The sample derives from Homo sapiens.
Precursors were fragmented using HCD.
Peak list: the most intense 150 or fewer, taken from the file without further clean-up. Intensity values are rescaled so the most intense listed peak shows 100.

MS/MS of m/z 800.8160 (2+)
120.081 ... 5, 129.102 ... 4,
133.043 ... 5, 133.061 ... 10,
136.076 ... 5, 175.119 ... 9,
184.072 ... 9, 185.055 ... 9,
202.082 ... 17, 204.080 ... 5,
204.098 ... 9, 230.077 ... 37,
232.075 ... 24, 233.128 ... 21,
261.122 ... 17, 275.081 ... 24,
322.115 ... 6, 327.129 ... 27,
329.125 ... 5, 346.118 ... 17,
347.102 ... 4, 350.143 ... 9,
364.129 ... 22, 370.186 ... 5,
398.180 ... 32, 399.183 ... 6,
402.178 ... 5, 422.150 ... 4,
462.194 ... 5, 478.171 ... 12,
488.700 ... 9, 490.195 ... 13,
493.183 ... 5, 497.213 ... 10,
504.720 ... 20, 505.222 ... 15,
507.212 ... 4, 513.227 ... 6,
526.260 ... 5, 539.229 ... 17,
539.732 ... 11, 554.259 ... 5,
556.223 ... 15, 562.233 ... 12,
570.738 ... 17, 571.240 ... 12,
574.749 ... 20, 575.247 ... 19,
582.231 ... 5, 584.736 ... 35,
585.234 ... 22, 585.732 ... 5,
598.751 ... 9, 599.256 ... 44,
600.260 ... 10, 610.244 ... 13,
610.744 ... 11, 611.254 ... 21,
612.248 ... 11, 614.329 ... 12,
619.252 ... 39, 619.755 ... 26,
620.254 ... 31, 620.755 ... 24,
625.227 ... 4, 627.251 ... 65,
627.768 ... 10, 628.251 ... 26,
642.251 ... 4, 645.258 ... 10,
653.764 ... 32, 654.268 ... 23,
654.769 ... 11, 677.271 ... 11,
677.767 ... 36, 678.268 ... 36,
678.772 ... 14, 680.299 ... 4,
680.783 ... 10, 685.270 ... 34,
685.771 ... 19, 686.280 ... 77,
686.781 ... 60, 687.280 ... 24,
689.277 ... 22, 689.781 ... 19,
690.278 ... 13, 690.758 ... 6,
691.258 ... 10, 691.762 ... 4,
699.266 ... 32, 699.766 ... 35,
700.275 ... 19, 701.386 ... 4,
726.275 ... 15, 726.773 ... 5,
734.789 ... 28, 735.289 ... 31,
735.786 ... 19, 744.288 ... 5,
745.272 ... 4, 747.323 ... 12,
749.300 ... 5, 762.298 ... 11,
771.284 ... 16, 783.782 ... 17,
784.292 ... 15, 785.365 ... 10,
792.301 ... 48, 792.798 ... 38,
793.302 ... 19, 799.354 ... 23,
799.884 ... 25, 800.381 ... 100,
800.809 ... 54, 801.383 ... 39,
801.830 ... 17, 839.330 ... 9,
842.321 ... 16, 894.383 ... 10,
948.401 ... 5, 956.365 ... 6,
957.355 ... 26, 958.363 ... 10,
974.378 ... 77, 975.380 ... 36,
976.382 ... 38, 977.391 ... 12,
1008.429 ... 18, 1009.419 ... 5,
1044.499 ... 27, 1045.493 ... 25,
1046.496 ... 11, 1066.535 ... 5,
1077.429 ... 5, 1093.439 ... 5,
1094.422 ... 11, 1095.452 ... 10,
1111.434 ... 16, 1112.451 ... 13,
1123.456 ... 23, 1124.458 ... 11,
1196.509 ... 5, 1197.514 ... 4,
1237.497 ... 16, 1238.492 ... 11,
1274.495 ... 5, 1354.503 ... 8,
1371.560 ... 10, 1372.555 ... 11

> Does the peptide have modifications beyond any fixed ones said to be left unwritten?
Yes, the peptide bears carbamidomethylation on C11.

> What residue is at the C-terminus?
Asparagine (N)

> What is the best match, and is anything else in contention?
NDPYHPDHFNC[+57.0215]AN
Certainty: 99%

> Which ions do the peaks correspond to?
m/z 133.061: y1 +N
m/z 204.098: y2 +A
m/z 364.129: y3 +C[+57.0215]
m/z 478.171: y4 +N
m/z 762.298: y6 +HF
m/z 974.378: y8 +PD
m/z 1111.434: y9 +H
m/z 556.223: y9++
m/z 1274.495: y10 +Y
m/z 1371.560: y11 +P
m/z 686.280: y11++
m/z 230.077: b2 +ND
m/z 327.129: b3 +P
m/z 490.195: b4 +Y
m/z 627.251: b5 +H
m/z 839.330: b7 +PD
m/z 976.382: b8 +H
m/z 488.700: b8++
m/z 1123.456: b9 +F
m/z 562.233: b9++
m/z 1237.497: b10 +N
m/z 619.252: b10++
m/z 699.266: b11++ +C[+57.0215]
m/z 734.789: b12++ +A
m/z 346.118: y3-H2O
m/z 347.102: y3-NH3
m/z 745.272: y6-NH3
m/z 956.365: y8-H2O
m/z 957.355: y8-NH3
m/z 677.271: y11-H2O++
m/z 677.767: y11-NH3++
m/z 610.244: b10-H2O++
m/z 690.758: b11-NH3++
m/z 726.275: b12-NH3++
m/z 202.082: a2
m/z 599.256: a5
m/z 948.401: a8
m/z 792.301: p-NH3++
m/z 800.809: p++
m/z 204.080: internal-C[+57.0215]A-CO
m/z 232.075: internal-C[+57.0215]A
m/z 233.128: internal-PY-CO
m/z 261.122: internal-PY
m/z 275.081: internal-NC[+57.0215]
m/z 350.143: internal-HPD
m/z 398.180: internal-PYH
m/z 422.150: internal-FNC[+57.0215]
m/z 493.183: internal-FNC[+57.0215]A
m/z 497.213: internal-PDHF
m/z 611.254: internal-PDHFN
m/z 747.323: internal-PYHPDH
m/z 771.284: internal-PDHFNC[+57.0215]
m/z 120.081: immonium F
m/z 133.043: immonium C(cam)
m/z 136.076: immonium Y
m/z 399.183: internal-PYH 13C
m/z 600.260: a5 13C
m/z 610.744: b10-H2O++ 13C
m/z 619.755: b10++ 13C
m/z 620.254: b10++ 13C2
m/z 620.755: b10++ 13C3
m/z 628.251: b5 13C
m/z 678.268: y11-NH3++ 13C
m/z 678.772: y11-NH3++ 13C2
m/z 686.781: y11++ 13C
m/z 687.280: y11++ 13C2
m/z 699.766: b11++ 13C
m/z 726.773: b12-NH3++ 13C
m/z 735.289: b12++ 13C
m/z 735.786: b12++ 13C2
m/z 792.798: p-NH3++ 13C
m/z 793.302: p-NH3++ 13C2
m/z 958.363: y8-NH3 13C
m/z 975.380: y8 13C
m/z 977.391: b8 13C
m/z 1124.458: b9 13C
m/z 1238.492: b10 13C
m/z 1372.555: y11 13C

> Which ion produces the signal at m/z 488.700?
m/z 488.700 is b8++: the first 8 residues (NDPYHPDH), charge 2+.

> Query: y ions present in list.
y1, y2, y3, y4, y6, y8, y9, y10 and y11.